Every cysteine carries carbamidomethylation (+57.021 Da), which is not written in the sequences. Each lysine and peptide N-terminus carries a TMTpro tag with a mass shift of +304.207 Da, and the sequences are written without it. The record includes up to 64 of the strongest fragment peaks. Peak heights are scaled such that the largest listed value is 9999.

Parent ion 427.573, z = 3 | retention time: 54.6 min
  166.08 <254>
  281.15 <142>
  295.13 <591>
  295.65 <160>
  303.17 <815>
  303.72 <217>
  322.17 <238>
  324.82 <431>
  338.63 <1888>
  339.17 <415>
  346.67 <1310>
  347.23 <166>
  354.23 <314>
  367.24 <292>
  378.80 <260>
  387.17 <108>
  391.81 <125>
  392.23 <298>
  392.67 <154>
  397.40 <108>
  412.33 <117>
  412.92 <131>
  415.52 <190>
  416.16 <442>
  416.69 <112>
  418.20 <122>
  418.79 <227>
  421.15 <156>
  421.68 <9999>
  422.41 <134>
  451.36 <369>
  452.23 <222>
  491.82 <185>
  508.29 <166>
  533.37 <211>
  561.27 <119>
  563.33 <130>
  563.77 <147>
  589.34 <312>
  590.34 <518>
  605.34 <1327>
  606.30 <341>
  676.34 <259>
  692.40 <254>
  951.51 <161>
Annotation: 451.36 y3 +YLR | 508.29 y4 +G | 605.34 y5 +P | 303.17 y5²⁺ | 692.40 y6 +S | 346.67 y6²⁺ | 589.34 b2 +FH | 676.34 b3 +S | 338.63 b3²⁺ | 421.68 precursor-H2O³⁺ | 606.30 y5 13C
Interpretation: FHSPGYLR (prob. 99%)
Monoisotopic mass: 1279.6998 Da
Share of listed intensity explained: 69%
Cleavages seen: 4 of 7
Neutral mass: 1279.697 Da
Residues the ladder does not order: F1-H2, Y6-R8

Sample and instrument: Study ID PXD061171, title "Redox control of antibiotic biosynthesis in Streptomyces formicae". The sample material stems from Streptomyces formicae. Recorded for this sample: material: whole-cell biomass; medium: SFM agar; time: 5 days growth. The peptides result from digestion with trypsin. Instrument: Orbitrap Eclipse; fragmentation: CID. Low-resolution MS/MS; allow 0.5 m/z on fragment masses.